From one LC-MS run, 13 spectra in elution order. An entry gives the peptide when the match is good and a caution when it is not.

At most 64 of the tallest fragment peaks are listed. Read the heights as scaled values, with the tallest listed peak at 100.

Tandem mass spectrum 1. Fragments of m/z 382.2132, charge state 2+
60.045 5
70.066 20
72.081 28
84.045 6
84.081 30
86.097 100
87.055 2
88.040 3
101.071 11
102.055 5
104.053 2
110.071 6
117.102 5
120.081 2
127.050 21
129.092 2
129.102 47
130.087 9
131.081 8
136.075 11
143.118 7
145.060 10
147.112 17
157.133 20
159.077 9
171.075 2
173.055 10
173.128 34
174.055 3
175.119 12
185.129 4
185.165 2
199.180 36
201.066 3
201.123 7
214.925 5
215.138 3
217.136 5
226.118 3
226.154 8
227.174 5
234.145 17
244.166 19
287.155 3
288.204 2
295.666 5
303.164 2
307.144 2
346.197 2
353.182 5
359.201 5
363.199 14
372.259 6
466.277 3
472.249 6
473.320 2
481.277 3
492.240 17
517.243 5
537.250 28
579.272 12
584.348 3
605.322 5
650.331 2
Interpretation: IITSDSK - tentative
Peak labels:
86.097: immonium L/I
129.102: y1-H2O+
199.180: a2+
84.081: immonium K-NH3
537.250: y5+
234.145: y2+
147.112: y1+
130.087: y1-NH3+
60.045: immonium S
227.174: b2+
88.040: immonium D
650.331: y6+

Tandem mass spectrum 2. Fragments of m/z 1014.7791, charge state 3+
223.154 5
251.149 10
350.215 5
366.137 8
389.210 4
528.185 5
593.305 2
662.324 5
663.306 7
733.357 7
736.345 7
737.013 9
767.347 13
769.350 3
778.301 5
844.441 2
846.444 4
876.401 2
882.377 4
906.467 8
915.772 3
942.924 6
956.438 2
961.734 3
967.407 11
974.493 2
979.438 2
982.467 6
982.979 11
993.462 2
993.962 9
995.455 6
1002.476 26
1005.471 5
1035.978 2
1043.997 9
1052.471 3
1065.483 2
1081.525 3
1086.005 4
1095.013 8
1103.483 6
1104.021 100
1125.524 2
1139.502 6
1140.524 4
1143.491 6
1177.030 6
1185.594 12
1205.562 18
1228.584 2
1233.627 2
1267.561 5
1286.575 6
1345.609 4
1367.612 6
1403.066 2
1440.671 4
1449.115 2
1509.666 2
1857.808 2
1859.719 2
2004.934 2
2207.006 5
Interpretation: unidentified

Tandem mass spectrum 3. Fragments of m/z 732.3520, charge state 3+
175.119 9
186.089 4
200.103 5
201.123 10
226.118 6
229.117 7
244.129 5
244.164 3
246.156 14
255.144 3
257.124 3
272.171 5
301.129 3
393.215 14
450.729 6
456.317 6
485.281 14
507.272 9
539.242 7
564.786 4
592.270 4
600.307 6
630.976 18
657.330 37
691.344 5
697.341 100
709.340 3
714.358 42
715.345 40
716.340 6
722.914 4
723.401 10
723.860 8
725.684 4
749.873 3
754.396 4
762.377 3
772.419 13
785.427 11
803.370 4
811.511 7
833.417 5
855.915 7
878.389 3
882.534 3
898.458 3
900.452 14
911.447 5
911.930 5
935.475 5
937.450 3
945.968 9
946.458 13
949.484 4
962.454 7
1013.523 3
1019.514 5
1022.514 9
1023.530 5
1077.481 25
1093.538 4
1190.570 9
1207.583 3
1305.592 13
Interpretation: no peptide assigned

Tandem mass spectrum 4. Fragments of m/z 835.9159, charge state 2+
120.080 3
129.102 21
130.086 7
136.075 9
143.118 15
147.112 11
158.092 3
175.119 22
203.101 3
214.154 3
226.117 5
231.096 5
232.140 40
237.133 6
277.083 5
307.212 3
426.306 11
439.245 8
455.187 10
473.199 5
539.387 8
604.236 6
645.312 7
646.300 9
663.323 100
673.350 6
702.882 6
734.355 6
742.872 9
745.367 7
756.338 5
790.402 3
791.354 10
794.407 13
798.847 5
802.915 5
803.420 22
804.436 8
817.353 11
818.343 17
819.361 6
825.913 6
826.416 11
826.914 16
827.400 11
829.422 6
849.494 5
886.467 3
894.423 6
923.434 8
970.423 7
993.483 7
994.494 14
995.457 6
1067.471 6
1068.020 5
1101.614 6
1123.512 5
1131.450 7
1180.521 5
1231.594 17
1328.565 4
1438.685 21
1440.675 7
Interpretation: no reliable match

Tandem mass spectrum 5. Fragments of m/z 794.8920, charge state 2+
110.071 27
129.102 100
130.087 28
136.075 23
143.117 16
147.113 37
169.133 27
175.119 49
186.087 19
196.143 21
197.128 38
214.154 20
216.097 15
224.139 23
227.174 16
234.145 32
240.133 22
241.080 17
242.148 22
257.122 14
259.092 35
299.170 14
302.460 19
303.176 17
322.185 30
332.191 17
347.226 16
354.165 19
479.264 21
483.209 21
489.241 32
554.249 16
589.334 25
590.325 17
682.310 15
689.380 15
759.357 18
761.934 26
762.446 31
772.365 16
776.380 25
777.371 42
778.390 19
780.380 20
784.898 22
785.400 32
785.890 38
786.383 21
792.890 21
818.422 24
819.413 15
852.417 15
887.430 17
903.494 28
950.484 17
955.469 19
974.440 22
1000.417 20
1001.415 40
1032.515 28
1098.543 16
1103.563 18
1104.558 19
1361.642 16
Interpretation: unassigned

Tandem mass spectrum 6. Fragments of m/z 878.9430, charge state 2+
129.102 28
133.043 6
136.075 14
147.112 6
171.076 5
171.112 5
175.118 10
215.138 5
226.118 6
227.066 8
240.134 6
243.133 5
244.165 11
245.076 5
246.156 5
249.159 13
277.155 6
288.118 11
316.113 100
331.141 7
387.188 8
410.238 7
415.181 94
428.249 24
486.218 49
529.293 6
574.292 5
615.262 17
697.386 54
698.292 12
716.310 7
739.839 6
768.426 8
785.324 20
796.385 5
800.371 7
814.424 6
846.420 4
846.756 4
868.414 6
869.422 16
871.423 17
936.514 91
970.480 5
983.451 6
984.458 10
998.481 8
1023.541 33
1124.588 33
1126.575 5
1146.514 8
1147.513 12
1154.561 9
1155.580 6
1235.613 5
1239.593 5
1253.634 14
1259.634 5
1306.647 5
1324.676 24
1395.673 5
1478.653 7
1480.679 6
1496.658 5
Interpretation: no peptide assigned

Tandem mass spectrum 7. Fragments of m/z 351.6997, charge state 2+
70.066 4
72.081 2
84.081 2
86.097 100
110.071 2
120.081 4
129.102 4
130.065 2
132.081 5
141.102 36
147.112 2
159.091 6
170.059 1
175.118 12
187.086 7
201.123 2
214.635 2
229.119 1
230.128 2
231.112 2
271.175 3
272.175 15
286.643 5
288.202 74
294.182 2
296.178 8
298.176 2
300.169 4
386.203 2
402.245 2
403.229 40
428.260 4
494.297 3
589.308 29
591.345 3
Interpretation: no reliable match

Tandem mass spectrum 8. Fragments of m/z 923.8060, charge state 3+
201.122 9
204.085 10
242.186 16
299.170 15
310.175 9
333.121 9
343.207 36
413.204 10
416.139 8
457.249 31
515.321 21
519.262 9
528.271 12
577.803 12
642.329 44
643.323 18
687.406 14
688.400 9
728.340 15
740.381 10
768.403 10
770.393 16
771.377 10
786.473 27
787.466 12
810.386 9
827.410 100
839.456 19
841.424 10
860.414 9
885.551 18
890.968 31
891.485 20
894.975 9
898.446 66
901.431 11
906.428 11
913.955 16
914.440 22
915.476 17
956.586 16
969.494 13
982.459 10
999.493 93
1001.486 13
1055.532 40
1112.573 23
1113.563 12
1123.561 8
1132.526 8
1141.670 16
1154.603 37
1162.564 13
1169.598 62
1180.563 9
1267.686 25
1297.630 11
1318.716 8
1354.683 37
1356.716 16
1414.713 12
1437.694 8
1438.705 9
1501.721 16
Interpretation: unassigned

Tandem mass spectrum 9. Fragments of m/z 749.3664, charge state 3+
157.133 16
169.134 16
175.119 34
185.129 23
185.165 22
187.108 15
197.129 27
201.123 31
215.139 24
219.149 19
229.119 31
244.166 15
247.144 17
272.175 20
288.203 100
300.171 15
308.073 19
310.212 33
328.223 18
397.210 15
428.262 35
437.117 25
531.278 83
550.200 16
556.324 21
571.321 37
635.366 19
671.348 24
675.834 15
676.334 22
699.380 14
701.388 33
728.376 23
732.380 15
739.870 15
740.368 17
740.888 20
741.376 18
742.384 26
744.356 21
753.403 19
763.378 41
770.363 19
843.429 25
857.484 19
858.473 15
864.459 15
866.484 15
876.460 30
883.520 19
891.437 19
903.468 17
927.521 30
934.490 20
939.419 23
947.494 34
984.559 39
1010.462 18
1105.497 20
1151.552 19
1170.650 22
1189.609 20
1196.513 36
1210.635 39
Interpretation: unknown
A peptide near this m/z would explain some peaks: VFFDM[Oxidation]TADGAPVGR (2+, m/z 749.86): y1+ 175.119, b2+ 247.144, y4+ 428.262, y6+ 556.324, y7+ 671.348, y8+ 742.384, y9+ 843.429, y11+ 1105.497

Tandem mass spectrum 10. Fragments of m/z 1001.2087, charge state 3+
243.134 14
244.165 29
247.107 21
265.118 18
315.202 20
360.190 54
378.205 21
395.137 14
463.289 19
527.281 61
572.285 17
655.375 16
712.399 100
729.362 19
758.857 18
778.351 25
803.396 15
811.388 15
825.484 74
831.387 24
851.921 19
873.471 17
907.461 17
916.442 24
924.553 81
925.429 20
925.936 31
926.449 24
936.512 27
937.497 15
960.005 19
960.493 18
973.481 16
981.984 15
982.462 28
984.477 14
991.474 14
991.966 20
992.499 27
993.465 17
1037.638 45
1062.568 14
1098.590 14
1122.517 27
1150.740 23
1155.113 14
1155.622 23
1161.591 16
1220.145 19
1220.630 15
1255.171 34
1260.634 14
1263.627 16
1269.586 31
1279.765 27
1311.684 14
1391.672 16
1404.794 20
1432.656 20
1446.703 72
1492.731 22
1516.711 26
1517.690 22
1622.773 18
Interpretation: unassigned

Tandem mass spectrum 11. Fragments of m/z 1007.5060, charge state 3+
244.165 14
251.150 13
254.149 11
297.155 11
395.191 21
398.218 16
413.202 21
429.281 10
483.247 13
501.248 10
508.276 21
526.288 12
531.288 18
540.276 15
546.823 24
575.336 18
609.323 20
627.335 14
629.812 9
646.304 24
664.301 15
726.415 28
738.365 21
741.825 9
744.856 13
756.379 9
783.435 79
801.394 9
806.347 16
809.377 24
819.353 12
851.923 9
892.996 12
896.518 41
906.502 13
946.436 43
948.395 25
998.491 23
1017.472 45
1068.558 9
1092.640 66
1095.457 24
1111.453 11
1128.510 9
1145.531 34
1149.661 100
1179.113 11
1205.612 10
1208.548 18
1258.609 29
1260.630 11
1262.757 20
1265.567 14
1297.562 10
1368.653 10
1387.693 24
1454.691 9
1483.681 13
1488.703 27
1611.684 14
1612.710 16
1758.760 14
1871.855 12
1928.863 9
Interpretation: no confident match

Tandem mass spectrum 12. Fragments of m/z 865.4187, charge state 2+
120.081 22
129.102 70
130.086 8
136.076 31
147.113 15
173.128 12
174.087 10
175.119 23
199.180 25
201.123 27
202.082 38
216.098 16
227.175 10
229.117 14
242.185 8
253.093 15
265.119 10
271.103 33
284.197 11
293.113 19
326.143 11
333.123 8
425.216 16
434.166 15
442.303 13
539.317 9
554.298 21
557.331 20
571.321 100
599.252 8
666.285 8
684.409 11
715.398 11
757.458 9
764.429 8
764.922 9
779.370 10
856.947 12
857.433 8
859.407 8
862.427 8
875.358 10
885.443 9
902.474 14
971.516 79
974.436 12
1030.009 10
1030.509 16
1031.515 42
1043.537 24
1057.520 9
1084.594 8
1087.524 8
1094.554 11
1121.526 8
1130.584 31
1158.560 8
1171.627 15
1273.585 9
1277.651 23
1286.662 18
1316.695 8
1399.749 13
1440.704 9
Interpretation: no reliable match

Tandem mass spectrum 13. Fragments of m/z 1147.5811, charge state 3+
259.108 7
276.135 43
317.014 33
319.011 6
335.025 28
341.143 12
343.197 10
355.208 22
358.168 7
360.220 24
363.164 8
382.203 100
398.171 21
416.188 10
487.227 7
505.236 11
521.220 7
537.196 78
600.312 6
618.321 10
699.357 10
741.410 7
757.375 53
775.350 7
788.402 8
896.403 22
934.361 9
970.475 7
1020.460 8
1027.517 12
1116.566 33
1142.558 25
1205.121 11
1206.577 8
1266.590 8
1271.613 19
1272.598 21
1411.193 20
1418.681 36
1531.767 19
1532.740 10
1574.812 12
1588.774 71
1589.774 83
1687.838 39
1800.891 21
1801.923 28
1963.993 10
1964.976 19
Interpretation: unknown
A peptide near this m/z would explain some peaks: FQSAAIGALQEASEAYLVGLFEDTNLC[Carbamidomethyl]AIHAK (3+, m/z 1146.57): b2+ 276.135, y3+ 355.208, b3+ 363.164, b6+ 618.321, y6+ 699.357, b11+ 1116.566, y10+ 1142.558, y11+ 1271.613, y12+ 1418.681, y13+ 1531.767, y14+ 1588.774, y15+ 1687.838, y17+ 1963.993

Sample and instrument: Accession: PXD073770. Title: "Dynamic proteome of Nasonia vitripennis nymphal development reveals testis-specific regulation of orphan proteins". The sample was obtained from Nasonia vitripennis. Protease for the digest: trypsin. Mass spectrometer: Q Exactive HF.